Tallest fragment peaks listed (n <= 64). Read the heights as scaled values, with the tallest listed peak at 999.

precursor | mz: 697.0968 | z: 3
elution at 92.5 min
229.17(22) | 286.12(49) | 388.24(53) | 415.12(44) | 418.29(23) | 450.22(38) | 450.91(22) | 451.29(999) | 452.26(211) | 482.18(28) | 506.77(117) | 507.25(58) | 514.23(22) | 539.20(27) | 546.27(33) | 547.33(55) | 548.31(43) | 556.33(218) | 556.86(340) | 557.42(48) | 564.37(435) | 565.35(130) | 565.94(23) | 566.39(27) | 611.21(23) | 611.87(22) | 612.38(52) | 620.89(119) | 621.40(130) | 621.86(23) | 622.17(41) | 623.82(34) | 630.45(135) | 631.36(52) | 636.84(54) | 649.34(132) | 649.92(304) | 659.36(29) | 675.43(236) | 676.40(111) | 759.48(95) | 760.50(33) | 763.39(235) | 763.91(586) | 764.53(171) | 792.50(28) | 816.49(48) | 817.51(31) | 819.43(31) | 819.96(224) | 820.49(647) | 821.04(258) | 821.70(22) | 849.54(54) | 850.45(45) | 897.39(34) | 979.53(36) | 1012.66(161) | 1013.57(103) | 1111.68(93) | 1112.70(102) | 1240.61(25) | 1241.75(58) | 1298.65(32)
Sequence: [+304.2071]-LLVEGPVVEGVELK[+304.2071]
Est. probability: 99%
Could also be: none in contention
Calculated mass: 2088.2691 Da
Precursor error: -0.3 ppm
Bond coverage: 10 of 13
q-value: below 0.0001
Protein match: 4'-phosphopantetheinyl transferase entD (KY5_0438, A0A291Q1T9)
Residues: 194-207
Taxon: Streptomyces formicae
Observed mass: 2088.269 Da
Order not shown by the fragments: L2-V3, P6-V7, V11-E12
Fragment assignments:
b1 418.29
y1 451.29
y1 M+1 452.26
b7 2+ 506.77
b8 2+ 556.33
y2 564.37
y2 M+1 565.35
b9-H2O 2+ 611.87
b9 2+ 620.89
b3 630.45
b3 M+1 631.36
b10 2+ 649.34
y3-H2O 675.43
b4 759.48
b4 M+1 760.50
b12 2+ 763.91
y4 792.50
b5 816.49
b5 M+1 817.51
b13 2+ 819.96
y5 849.54
b7 1012.66
b7 M+1 1013.57
b8 1111.68
b9 1240.61

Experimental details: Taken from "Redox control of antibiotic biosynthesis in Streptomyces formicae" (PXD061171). Taxonomy: Streptomyces formicae. Recorded for this sample: material: whole-cell biomass; medium: SFM agar; time: 5 days growth. Protease used: trypsin. The peptide ions were fragmented by CID; the mass spectrometer was Orbitrap Eclipse. Fragment tolerance: 0.5 m/z.